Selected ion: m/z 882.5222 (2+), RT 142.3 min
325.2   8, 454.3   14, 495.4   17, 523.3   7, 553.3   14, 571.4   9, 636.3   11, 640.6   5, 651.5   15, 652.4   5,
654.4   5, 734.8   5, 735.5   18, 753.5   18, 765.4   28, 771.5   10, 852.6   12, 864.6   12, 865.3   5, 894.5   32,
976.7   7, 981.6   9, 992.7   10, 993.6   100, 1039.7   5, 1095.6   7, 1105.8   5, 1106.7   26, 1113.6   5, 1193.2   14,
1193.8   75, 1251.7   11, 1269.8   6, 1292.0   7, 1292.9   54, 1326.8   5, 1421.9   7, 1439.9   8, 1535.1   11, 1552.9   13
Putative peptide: LGTSIVSIVENGVGLLGK[Label:13C(6)15N(2)]
Confidence in the match: secure
Chemical formula: C72[13C]6H138N18[15N]2O25
Mass error: +0.8 ppm
Share of listed intensity explained: 83%
Cleavages seen: 11 of 17
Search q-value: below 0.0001
Protein match: Phenol-soluble modulin beta 1 (NWMN_1084, A0A0H3KCA8)
Location: 23-40
Marked peaks:
y3	325.2
b5-18	454.3
y5	495.4
b6-18	553.3
b6	571.4
b7-18	640.6
y7	651.5
y7 isotope	652.4
b8-18	753.5
y8	765.4
b8	771.5
b9-18	852.6
y9	894.5
y10-17	976.7
b10-18	981.6
y10	993.6
b11-18	1095.6
y11	1106.7
b11	1113.6
y12	1193.8
b13-18	1251.7
b13	1269.8
y13	1292.9
b14	1326.8
b15-18	1421.9
b15	1439.9
b16-18	1535.1
b16	1552.9

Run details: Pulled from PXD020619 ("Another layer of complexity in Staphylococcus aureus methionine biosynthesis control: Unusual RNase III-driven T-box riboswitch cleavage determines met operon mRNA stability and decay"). The biological material was derived from Staphylococcus aureus subsp. aureus str. Newman. Proteins were subjected to digestion with trypsin. Dissociation method: CID. Fragments were measured at unit resolution, so match them within 0.5 m/z.